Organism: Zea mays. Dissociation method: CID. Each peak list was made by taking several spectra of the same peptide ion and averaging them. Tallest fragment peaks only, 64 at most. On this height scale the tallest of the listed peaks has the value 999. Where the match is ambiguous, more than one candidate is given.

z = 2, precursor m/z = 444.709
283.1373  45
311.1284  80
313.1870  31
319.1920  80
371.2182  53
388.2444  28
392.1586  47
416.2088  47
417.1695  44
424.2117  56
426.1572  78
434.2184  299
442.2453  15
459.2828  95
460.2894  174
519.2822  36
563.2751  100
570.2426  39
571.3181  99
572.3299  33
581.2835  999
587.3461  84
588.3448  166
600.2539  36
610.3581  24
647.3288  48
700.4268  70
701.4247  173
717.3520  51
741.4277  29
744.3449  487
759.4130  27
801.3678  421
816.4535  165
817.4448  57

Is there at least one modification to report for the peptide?
None to report.

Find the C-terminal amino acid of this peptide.
The residue is lysine (K).

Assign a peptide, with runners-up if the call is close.
SGYFDATK (99%)

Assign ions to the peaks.
319.1920 y3 | 416.2088 y4-H2O | 426.1572 int. YFD | 434.2184 y4 | 563.2751 y5-H2O | 581.2835 y5 | 744.3449 y6 | 801.3678 y7

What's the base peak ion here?
m/z 581.2835: y5, the last 5 residues (FDATK), charge 1+.

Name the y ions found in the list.
y3, y4, y5, y6 and y7.